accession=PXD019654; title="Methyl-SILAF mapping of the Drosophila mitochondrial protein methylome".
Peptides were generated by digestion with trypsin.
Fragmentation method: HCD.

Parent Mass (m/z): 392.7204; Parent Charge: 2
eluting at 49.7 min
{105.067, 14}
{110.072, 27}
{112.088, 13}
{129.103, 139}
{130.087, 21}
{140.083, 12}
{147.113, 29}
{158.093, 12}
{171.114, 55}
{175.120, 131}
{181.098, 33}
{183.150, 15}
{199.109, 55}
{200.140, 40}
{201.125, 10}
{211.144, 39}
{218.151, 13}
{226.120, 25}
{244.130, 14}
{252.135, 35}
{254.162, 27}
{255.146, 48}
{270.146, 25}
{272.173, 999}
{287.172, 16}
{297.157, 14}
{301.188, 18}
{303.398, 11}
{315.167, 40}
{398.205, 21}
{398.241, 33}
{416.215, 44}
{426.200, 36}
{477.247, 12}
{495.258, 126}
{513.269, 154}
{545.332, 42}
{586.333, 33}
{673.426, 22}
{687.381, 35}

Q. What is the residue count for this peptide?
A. Its length is 7 residues.

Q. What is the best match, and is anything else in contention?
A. PTAKDPR
Probability correct: 99%
Close rivals: n/a

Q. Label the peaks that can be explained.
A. {"y(1)": 175.120, "y(2)": 272.173, "y(5)": 586.333, "y(6)": 687.381, "b(2)": 199.109, "b(3)": 270.146, "b(4)": 398.241, "b(5)": 513.269, "y(1)-NH3": 158.093, "y(2)-H2O": 254.162, "y(2)-NH3": 255.146, "b(2)-H2O": 181.098, "b(3)-H2O": 252.135, "b(5)-H2O": 495.258, "a(2)": 171.114, "internal AK": 200.140, "internal KD": 244.130, "internal TAK": 301.188, "internal AKD": 315.167, "internal TAKD": 416.215, "Imm-R-NH3": 112.088}